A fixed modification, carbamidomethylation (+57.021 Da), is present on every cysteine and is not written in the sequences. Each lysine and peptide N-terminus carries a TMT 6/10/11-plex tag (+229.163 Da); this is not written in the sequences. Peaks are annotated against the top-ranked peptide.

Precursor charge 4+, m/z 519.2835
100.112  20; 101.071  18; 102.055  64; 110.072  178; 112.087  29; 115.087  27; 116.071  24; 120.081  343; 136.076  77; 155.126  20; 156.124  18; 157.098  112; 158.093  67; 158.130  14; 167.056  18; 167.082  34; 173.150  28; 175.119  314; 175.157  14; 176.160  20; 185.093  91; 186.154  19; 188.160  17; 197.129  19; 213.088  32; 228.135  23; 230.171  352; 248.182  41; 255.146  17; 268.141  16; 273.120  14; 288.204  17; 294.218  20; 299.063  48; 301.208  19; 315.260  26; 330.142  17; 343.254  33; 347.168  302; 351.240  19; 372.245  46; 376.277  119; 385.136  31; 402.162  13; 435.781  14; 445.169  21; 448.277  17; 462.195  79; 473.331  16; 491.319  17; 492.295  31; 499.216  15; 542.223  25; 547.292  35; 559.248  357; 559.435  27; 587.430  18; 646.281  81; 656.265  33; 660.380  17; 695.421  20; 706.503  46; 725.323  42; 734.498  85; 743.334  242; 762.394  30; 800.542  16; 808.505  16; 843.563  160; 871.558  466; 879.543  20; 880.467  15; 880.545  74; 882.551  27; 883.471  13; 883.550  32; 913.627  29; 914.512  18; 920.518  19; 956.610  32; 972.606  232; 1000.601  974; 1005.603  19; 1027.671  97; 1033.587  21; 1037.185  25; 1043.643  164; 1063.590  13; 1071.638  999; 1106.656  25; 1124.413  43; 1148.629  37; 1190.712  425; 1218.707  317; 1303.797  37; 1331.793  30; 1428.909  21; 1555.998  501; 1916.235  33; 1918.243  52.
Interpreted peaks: 1071.638 -> b_5 | 1000.601 -> b_4 | 871.558 -> b_3 | 1190.712 -> a_6 | 559.248 -> y_5 | 230.171 -> intact tag | 120.081 -> imm(F) | 1218.707 -> b_6 | 175.119 -> y_1 | 347.168 -> y_3 | 743.334 -> y_7 | 972.606 -> a_4 | 110.072 -> imm(H) | 1043.643 -> a_5 | 843.563 -> a_3 | 157.098 -> int(PS-CO) | 185.093 -> int(PS) | 734.498 -> b_2 | 646.281 -> y_6 | 462.195 -> y_4 | 158.093 -> y_1-NH3 | 102.055 -> imm(E) | 706.503 -> a_2 | 725.323 -> y_7-H2O | 1303.797 -> a_7 | 167.082 -> int(PS-H2O) | 213.088 -> int(PD) | 385.136 -> int(PDGD) | 492.295 -> b_4-NH3²⁺ | 1331.793 -> b_7 | 112.087 -> imm(R-NH3) | 559.435 -> a_1 | 542.223 -> y_5-NH3 | 445.169 -> y_4-NH3 | 294.218 -> b_1²⁺ | 587.430 -> b_1 | 330.142 -> y_3-NH3 | 273.120 -> y_2-NH3
Peptide call: KFHEAFIPSPDGDR
Probability: 0.99
Chemical formula: C89[13C]8H146N22[15N]2O26 | Theoretical neutral mass: 2073.1049 Da | Error: -0.0 ppm | Bond coverage: 12 of 13 | Protein match: DIS3-like exonuclease 2 (DIS3L2, Q8IYB7) | Species: Homo sapiens | Measured neutral mass: 2073.105 Da | Residues the ladder does not order: G12-D13

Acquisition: The material is from Homo sapiens. Sample details: strain: iPSC line with NKX2-1 GFP and SFTPC tdTomato reporters; material: iPSC-derived alveolar epithelial type 2 cells; genotype: doxycycline-inducible KRAS G12D in AAVS1; extract: whole proteome; tmt mix: doxycycline vs vehicle. Proteolysis: trypsin. Instrument = Q Exactive HF-X. Fragment m/z values are singly charged equivalents where a charge could be assigned, and as recorded otherwise.